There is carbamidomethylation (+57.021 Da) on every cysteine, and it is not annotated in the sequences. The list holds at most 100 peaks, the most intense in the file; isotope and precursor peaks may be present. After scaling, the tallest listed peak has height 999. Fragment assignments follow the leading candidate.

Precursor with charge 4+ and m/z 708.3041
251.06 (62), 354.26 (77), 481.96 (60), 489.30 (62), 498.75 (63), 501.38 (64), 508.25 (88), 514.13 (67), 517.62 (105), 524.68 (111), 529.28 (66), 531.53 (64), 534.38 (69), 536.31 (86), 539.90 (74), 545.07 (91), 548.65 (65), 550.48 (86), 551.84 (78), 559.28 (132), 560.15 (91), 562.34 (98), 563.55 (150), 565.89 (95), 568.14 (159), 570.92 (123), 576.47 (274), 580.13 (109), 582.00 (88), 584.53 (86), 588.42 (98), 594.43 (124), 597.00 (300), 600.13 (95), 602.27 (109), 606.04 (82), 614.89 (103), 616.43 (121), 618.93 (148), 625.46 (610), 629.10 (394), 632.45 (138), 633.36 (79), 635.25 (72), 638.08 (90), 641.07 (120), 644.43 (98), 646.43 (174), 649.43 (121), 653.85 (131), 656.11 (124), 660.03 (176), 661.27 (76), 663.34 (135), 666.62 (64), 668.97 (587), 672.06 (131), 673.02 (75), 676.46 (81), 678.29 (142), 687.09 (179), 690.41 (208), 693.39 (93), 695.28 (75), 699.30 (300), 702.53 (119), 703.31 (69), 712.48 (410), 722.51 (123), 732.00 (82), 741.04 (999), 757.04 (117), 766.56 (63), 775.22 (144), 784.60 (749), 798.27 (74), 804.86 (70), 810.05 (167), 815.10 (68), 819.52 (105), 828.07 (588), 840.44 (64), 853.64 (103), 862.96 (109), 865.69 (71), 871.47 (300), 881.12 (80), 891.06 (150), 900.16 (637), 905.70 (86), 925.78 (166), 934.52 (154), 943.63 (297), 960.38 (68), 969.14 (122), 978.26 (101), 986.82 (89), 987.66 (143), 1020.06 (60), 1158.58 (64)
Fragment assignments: b2 (251.06), b5-H2O (508.25), y4 (529.28), y13++ (597.00), y5 (616.43), y14++ (625.46), y15++ (668.97), b16-H2O++ (695.28), y16++ (712.48), y17++ (741.04), y18++ (784.60), y19++ (828.07), y20++ (871.47), y21++ (900.16), y22++ (943.63), b13-H2O (1158.58)
Leading candidate: YSTSSSSGTSSGSSSGSSGGSSGSSGGSTRPR (almost certain, 99%)
Formula: C105H172N38O54; Theoretical neutral mass: 2829.1881 Da; Mass error: -0.3 ppm; Matched intensity: 39%; Residues the ladder does not order: Y1-S2, T3-S10, G20-G27, T29-R32

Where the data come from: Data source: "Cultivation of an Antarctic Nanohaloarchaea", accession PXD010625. Conditions of this sample: run type: fraction series; organism: Candidatus Nanohaloarchaeum antarcticus with Halorubrum lacusprofundi (enrichment co-culture); material: cells (whole cell protein extract); extract: SDS-PAGE gel slice, in-gel trypsin digest; fraction: gel slice below 52 kDa. Cleaved with trypsin. MS instrument: Orbitrap Fusion Lumos. Fragment masses are of low resolution, good to about 0.5 m/z.